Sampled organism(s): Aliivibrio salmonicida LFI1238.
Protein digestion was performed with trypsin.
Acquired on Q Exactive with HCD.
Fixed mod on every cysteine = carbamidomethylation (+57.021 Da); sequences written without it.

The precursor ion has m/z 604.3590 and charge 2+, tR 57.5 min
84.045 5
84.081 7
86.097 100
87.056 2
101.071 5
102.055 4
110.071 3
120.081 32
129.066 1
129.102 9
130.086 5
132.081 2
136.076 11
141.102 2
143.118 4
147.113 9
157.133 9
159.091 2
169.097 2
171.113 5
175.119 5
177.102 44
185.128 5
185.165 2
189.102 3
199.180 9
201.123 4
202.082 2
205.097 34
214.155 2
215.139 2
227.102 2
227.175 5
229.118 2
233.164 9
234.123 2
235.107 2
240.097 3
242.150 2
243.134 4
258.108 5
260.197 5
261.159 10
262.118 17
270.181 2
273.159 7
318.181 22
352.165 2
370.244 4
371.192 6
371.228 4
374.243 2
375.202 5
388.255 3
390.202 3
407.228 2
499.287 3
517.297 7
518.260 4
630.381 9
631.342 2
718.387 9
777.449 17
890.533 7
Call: GFLLFLEQIK (prob. 0.99)
Modified residues: none; Chemical formula: C60H94N12O14; Mass error: +1.8 ppm; Protein: Protein Smg homolog (smg, B6EP24); Location: 87-96; Taxon: Aliivibrio salmonicida; Precursor neutral mass: 1206.703 Da
Peak annotations:
84.045 5 immonium E-H2O
84.081 7 immonium K-NH3
86.097 100 immonium L/I
87.056 2 unassigned
101.071 5 immonium Q
102.055 4 immonium E
110.071 3 unassigned
120.081 32 immonium F
129.066 1 unassigned
129.102 9 y1-H2O
130.086 5 y1-NH3
132.081 2 unassigned
136.076 11 unassigned
141.102 2 unassigned
143.118 4 unassigned
147.113 9 y1
157.133 9 unassigned
159.091 2 unassigned
169.097 2 unassigned
171.113 5 unassigned
175.119 5 unassigned
177.102 44 a2
185.128 5 unassigned
185.165 2 unassigned
189.102 3 unassigned
199.180 9 int. LL-CO
201.123 4 unassigned
202.082 2 unassigned
205.097 34 b2
214.155 2 int. QI-CO
215.139 2 int. LE-CO
227.102 2 unassigned
227.175 5 int. LL
229.118 2 unassigned
233.164 9 int. FL-CO
234.123 2 unassigned
235.107 2 unassigned
240.097 3 int. EQ-H2O
242.150 2 int. QI
243.134 4 int. LE
258.108 5 int. EQ
260.197 5 y2
261.159 10 int. FL
262.118 17 unassigned
270.181 2 unassigned
273.159 7 unassigned
318.181 22 b3
352.165 2 unassigned
370.244 4 y3-H2O
371.192 6 int. LEQ
371.228 4 y3-NH3
374.243 2 int. FLL
375.202 5 unassigned
388.255 3 y3
390.202 3 int. FLE
407.228 2 unassigned
499.287 3 y4-H2O
517.297 7 y4
518.260 4 int. FLEQ
630.381 9 y5
631.342 2 unassigned
718.387 9 unassigned
777.449 17 y6
890.533 7 y7